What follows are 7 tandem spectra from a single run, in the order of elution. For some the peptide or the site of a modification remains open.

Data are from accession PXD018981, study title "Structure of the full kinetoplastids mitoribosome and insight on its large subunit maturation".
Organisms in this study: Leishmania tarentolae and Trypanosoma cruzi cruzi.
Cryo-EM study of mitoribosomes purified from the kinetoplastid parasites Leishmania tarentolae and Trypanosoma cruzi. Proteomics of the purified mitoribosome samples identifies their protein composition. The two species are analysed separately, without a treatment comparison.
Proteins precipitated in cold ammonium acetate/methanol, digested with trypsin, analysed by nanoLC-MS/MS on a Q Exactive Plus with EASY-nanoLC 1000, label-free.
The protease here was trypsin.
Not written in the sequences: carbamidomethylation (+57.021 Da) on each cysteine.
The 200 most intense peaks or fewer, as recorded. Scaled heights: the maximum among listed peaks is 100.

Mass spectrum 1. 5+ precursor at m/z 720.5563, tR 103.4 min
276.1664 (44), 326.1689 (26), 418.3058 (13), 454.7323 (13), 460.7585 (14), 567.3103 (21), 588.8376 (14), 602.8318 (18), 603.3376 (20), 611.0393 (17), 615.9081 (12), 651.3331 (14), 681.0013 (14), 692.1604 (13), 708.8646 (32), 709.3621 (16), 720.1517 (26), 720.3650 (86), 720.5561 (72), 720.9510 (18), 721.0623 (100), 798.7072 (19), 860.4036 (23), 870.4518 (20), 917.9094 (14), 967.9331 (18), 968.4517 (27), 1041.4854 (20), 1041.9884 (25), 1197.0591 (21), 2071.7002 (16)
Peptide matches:
* RTAANHVGLVNAPDVFTDEADRPETKWSQDTR with an M+2 precursor - 85%
* RTAANHVGLVNAPDVFTDEADRPETKWSQ[+0.9840]DTR with an M+1 precursor - 5%
The extra dalton could be deamidation or an isotope peak.
Theoretical neutral mass: 3595.7404 Da; Neutral mass: 3597.745 Da (M+2 peak); Residues the ladder does not order: R1-H6, V7-L9, V10-N11, P13-D14, T17-D30, T31-R32
Fragment ions (first sequence):
276.1664	y2
326.1689	b6++
460.7585	b9++
567.3103	b11++
602.8318	b12++
603.3376	b12++ M+1
651.3331	b6
708.8646	b14++
709.3621	b14++ M+1
720.1517	p^5
967.9331	y16++
1041.4854	y17++
1041.9884	y17++ M+1
1197.0591	y20++

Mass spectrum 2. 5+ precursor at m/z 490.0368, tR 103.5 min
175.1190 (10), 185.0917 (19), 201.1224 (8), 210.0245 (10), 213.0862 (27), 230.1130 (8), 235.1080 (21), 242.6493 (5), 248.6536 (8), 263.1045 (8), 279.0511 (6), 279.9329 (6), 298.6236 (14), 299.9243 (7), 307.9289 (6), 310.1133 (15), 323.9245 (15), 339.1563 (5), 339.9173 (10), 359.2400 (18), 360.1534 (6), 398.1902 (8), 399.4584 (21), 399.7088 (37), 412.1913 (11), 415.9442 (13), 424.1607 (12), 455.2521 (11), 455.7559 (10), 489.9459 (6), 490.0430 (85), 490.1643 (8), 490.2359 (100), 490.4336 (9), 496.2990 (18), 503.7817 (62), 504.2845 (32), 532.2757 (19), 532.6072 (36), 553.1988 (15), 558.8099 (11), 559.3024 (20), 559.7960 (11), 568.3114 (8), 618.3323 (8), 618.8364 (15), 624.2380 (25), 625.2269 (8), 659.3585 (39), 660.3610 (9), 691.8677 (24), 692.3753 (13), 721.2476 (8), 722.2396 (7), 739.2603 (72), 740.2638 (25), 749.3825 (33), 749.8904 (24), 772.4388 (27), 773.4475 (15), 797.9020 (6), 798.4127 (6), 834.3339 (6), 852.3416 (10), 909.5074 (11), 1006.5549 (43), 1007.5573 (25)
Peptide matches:
* N[+0.9840]GHNEADLPDFTQPHLYHAIR - 95%
Theoretical neutral mass: 2445.1462 Da; Neutral mass: 2445.148 Da; Residues the ladder does not order: N1-H3, T12-Q13, A19-I20
Fragment ions:
175.1190	y1
185.0917	int PD-CO
213.0862	int PD
230.1130	int TQ
235.1080	int DF-CO
248.6536	y4++
263.1045	int DF
310.1133	b3
359.2400	y3
360.1534	int PDF
424.1607	b4
455.2521	y7++
455.7559	y7++ M+1
496.2990	y4
503.7817	y8++
504.2845	y8++ M+1
532.2757	y13+++
553.1988	b5
559.3024	y9-NH3++
618.3323	y10++
624.2380	b6
659.3585	y5
660.3610	y5 M+1
691.8677	y11++
692.3753	y11++ M+1
721.2476	b7-H2O
722.2396	b7-NH3
739.2603	b7
740.2638	b7 M+1
749.3825	y12++
749.8904	y12++ M+1
772.4388	y6
773.4475	y6 M+1
797.9020	y13++
834.3339	b8-H2O
852.3416	b8
909.5074	y7
1006.5549	y8
1007.5573	y8 M+1

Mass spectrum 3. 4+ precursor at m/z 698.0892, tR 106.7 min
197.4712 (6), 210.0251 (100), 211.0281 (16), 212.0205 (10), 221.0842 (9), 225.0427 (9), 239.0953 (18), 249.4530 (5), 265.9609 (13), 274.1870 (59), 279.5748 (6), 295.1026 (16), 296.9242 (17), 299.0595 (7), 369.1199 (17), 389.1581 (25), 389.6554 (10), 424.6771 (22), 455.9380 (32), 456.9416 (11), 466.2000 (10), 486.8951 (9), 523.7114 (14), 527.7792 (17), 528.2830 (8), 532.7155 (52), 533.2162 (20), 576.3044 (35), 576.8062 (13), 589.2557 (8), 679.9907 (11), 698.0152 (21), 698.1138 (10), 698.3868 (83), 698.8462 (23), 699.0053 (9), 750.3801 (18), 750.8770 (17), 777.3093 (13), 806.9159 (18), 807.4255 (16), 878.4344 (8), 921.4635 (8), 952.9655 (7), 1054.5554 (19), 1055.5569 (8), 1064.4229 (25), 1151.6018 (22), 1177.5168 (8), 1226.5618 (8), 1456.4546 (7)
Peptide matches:
* CHREPN[-17.0265]ATDLLFSNPPPKDEVDVR - 35%
Neutral mass: 2788.328 Da
Fragment ions:
274.1870	y2
389.1581	b6++
424.6771	b7++
466.2000	b8-H2O++
523.7114	b9-H2O++
527.7792	y9++
528.2830	y9++ M+1
532.7155	b9++
533.2162	b9++ M+1
576.3044	y10++
576.8062	y10++ M+1
589.2557	b10++
750.3801	y13++
750.8770	y13++ M+1
777.3093	b6
806.9159	y14++
1054.5554	y9
1055.5569	y9 M+1
1064.4229	b9
1151.6018	y10
1177.5168	b10

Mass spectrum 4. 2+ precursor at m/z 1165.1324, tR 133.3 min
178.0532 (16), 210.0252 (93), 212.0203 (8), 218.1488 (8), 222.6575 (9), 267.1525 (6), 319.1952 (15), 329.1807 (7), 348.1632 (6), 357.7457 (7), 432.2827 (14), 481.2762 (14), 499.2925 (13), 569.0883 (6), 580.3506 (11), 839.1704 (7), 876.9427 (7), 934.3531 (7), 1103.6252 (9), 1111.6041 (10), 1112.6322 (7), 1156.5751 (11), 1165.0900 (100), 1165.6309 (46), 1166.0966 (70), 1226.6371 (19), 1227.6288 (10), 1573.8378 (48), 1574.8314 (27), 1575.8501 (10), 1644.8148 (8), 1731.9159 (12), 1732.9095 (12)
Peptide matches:
* GLVGTAVSAPHLN[+0.9840]GSQFFILTAK - 85%
Theoretical neutral mass: 2328.2478 Da; Neutral mass: 2328.250 Da; Residues the ladder does not order: G1-A6, S8-A9, P10-L12, G14-I19, A22-K23
Fragment ions:
218.1488	y2
319.1952	y3
329.1807	int VGTA
432.2827	y4
481.2762	b6-H2O
499.2925	b6
580.3506	b7-H2O
1103.6252	b12
1111.6041	y10
1226.6371	y11
1573.8378	y14
1574.8314	y14 M+1
1731.9159	y16
1732.9095	y16 M+1

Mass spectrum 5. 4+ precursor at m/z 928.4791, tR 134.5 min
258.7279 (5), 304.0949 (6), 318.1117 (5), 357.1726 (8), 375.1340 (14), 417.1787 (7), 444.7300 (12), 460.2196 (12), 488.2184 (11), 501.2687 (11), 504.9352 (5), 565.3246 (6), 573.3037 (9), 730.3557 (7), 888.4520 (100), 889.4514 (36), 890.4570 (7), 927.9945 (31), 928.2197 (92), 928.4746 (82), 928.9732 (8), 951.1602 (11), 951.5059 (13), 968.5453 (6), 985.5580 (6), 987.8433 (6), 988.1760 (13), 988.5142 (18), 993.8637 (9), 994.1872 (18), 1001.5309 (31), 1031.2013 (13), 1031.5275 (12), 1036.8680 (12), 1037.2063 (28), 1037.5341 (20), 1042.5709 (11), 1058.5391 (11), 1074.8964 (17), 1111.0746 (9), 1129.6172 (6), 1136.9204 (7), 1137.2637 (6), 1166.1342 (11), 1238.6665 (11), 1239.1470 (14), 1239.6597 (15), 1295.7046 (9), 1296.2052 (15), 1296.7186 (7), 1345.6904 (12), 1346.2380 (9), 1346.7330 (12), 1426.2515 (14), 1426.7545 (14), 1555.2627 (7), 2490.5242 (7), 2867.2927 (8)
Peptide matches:
* LGMDAIEQCTLFSELRPGGLLYN[+0.9840]KLPSSQNVTR with an M+2 precursor - 85%
* LGMDAIEQCTLFSELRPGGLLYNKLPSSQNVTR with an M+3 precursor - 5%
The extra dalton could be deamidation or an isotope peak.
Theoretical neutral mass: 3707.8651 Da; Neutral mass: 3709.887 Da (M+2 peak); Residues the ladder does not order: L1-D4, F12-N23, P26-R33
Fragment ions (first sequence):
304.0949	int GMD
318.1117	int MDA
375.1340	int GMDA
417.1787	b4
444.7300	y8++
460.2196	a5
488.2184	b5
501.2687	y9++
565.3246	y10++
730.3557	b7
888.4520	y8
889.4514	y8 M+1
890.4570	y8 M+2
951.1602	y25+++
993.8637	y26+++
1001.5309	y9
1036.8680	y27+++
1037.2063	y27+++ M+1
1037.5341	y27+++ M+2
1129.6172	y10
1239.1470	y22++
1295.7046	y23++
1296.2052	y23++ M+1
1345.6904	b24-H2O++
1346.2380	y24++
1346.7330	y24++ M+1
1426.2515	y25++
1426.7545	y25++ M+1

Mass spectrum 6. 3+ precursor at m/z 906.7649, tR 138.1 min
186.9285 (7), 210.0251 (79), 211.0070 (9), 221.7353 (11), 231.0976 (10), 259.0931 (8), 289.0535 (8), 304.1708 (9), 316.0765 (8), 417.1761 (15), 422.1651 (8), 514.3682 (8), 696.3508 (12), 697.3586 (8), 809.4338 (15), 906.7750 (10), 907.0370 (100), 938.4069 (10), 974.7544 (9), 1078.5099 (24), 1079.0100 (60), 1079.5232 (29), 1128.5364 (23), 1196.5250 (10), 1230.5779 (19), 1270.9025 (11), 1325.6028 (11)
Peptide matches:
* EEGFVSFERDPVSN[+0.9840]EWLCFITR - 70%
* EEGFVSFERDPVSNEWLCFITR with an M+1 precursor - 20%
The extra dalton could be deamidation or an isotope peak.
Neutral mass: 2717.273 Da
Fragment ions (first sequence):
231.0976	a2
259.0931	b2
696.3508	y5
697.3586	y5 M+1
809.4338	y6
1079.0100	y17++
1128.5364	y18++
1196.5250	b10
1230.5779	y20++

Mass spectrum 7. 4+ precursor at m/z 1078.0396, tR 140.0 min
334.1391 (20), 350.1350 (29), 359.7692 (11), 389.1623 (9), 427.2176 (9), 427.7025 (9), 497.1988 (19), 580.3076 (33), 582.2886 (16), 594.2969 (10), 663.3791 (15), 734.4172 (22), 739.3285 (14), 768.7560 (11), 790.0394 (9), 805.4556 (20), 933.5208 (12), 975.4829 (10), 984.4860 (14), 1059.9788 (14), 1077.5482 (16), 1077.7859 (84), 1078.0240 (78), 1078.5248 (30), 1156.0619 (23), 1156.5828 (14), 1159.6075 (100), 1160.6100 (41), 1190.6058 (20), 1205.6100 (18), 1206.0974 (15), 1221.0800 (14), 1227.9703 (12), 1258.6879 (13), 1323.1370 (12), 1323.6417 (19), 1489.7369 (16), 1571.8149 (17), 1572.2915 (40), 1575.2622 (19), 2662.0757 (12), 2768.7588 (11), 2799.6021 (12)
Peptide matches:
* YGEFIEPDLTPFSGVFRSPSHGALTLDDVPEQAAVELFR with an M+2 precursor - 90%
Theoretical neutral mass: 4306.1223 Da; Neutral mass: 4308.129 Da (M+2 peak); Residues the ladder does not order: Y1-E3, I5-E6, P7-T10, P11-D28, P30-E31, V35-R39
Fragment ions:
334.1391	int GEF
350.1350	b3
427.2176	int PDLT
497.1988	b4
580.3076	y10++
663.3791	y5
734.4172	y6
739.3285	b6
805.4556	y7
933.5208	y8
1159.6075	y10
1160.6100	y10 M+1
1258.6879	y11
1571.8149	y29++